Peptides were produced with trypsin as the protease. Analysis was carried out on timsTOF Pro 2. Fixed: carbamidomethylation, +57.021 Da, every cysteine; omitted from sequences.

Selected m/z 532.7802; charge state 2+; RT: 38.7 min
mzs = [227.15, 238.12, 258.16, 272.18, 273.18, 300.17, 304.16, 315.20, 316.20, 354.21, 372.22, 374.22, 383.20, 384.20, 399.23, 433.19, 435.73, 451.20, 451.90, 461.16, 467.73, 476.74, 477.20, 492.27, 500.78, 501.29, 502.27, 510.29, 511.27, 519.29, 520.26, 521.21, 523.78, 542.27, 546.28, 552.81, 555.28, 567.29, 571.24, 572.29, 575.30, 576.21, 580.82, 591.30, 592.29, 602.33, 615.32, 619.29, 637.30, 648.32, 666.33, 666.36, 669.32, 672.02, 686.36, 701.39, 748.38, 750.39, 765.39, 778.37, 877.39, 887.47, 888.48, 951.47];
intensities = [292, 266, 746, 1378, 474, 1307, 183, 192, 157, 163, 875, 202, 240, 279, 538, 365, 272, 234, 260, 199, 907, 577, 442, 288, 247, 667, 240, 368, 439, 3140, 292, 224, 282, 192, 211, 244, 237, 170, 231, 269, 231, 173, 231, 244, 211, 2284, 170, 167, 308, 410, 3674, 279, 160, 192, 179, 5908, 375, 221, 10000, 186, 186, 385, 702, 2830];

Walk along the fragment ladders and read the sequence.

The precursor appears at m/z 532.7802 with charge 2+; its neutral mass is 1063.546 Da.

y-ion series, C-terminus onward, starting at 19.018 (water plus a proton):
y? 315.20: +296.18 = a gap that this step does not resolve
y? 372.22: +57.02 = G
y? 519.29: +147.07 = F
y? 666.33: +147.04 = M(+15.99)
y? 765.39: +99.06 = V
y? 951.47: +186.08 = W
Step from the last y ion to MH+: 113.08 = L/I

The b series is read from the N-terminus and starts from a proton (1.007):
b2 300.17: +299.16 = maybe L/I + W; order not shown
b3 399.23: +99.06 = V

Sequence with mass gaps: LWVM(ox)FG<gap 296.18>. Read L as L or I.

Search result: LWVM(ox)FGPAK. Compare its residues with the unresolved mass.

Gap 296.18 -> PAK (296.185)
Peptide mass: 1063.552 Da (calculated).

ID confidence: 0.99
Fragment assignments: 765.39: y7, 701.39: y7-CH4SO, 666.33: y6, 519.29: y5, 951.47: y8, 602.33: y6-CH4SO, 272.18: a2, 300.17: b2, 467.73: y8-NH3 2+, 372.22: y4, 399.23: b3, 433.19: int. WVM(ox), 523.78: parent-H2O 2+, 500.78: parent-CH4SO 2+, 383.20: y7 2+, 502.27: y5-NH3, 451.20: int. VM(ox)FG, 315.20: y3, 686.36: b6-CH4SO, 354.21: y4-H2O